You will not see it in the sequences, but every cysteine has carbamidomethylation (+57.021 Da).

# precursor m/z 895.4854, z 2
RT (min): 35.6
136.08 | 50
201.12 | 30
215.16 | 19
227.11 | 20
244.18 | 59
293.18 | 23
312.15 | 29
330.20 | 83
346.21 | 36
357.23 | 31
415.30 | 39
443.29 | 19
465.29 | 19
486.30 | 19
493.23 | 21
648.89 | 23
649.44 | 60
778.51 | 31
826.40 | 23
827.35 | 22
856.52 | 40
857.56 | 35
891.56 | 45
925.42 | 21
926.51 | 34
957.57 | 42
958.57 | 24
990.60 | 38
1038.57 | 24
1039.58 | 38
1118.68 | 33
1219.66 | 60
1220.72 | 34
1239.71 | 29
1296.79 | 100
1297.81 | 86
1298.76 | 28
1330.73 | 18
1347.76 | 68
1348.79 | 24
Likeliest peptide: LTDIQTQVIEYELPK
How sure: near certain
Chemical formula: C81H132N18O27; Monoisotopic mass: 1788.9509 Da; Precursor mass error: +3.0 ppm; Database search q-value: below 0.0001; Source protein: Copper resistance D domain protein (Nmar_1652, A9A1N3); Precursor neutral mass: 1788.956 Da; Residues the ladder does not order: L1-T2, P14-K15
Assigned peaks: b3 = 330.20, y11 = 1347.76, y10 = 1219.66, y5 = 649.44, y2 = 244.18, imm. Y = 136.08, y7 = 891.56, a4 = 415.30, y8 = 990.60, y10 iso1 = 1220.72, y9 = 1118.68, y3 = 357.23, y6 = 778.51, b3-H2O = 312.15, y11 iso1 = 1348.79, y2-NH3 = 227.11, b2 = 215.16, y4 = 486.30, b4 = 443.29, y11-NH3 = 1330.73

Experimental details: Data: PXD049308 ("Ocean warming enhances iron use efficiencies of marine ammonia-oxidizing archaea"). The sample comes from Nitrosopumilus maritimus SCM1. Conditions of this sample: strain: SCM1; material: whole cells; medium: trace metal clean medium with 1 mM ammonia. Digestion: trypsin. MS used: Orbitrap Fusion. MS2 resolution: low (0.5 m/z tolerance).